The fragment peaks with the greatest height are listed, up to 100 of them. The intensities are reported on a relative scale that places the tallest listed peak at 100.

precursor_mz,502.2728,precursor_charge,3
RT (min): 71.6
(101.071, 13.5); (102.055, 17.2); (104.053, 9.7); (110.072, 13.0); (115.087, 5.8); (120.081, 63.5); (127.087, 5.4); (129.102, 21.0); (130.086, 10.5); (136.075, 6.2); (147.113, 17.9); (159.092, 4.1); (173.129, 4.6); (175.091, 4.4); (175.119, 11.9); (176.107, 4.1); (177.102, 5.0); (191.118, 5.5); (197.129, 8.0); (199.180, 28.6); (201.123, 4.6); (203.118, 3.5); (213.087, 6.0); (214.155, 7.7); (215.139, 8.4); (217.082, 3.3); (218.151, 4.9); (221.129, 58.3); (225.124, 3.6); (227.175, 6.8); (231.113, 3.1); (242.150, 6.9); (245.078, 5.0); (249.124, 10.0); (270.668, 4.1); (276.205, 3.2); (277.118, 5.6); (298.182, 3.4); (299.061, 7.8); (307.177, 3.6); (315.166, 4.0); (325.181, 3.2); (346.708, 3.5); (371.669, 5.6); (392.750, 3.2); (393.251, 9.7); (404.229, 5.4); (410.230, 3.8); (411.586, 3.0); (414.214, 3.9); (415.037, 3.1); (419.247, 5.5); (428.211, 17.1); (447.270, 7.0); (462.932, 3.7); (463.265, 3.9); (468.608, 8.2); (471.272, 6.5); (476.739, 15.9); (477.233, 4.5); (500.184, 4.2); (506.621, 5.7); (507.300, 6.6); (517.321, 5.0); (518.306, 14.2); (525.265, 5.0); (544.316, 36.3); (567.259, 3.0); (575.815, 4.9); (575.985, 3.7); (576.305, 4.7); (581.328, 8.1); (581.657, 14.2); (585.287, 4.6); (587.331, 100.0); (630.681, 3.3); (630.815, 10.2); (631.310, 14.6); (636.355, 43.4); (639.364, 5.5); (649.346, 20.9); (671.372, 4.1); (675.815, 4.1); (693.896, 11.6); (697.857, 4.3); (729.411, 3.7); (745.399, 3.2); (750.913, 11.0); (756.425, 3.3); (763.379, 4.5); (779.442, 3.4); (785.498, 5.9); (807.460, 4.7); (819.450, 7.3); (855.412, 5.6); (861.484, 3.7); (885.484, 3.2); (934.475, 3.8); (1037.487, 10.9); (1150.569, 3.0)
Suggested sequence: IIQLCDGIMASGRK
Match confidence: 0.99
Monoisotopic mass: 1503.7902 Da
Mass error: +4.3 ppm
Matched intensity: 22%
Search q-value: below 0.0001
Taxon: Mus musculus
Observed mass: 1503.797 Da
Order not fixed by the main ion series: G7-I8, S11-R13
Matched peaks: 101.071 -> imm(Q), 104.053 -> imm(M), 129.102 -> y(1)-H2O, 130.086 -> y(1)-NH3, 147.113 -> y(1), 199.180 -> a(2), 227.175 -> b(2), 325.181 -> y(6)²⁺, 410.230 -> y(8)²⁺, 447.270 -> y(4), 518.306 -> y(5), 630.815 -> y(12)-H2O²⁺, 631.310 -> y(12)-NH3²⁺, 649.346 -> y(6), 745.399 -> y(7)-NH3, 819.450 -> y(8), 934.475 -> y(9), 1037.487 -> y(10), 1150.569 -> y(11)

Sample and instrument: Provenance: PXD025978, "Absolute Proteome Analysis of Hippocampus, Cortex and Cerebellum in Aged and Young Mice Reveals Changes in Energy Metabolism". The sample was obtained from Mus musculus. Recorded for this sample: strain: C57BL/10J; extract: SDS lysate, MED FASP LysC and trypsin digest. enzyme=trypsin. Fragmentation was carried out by HCD, with Q Exactive HF as the instrument.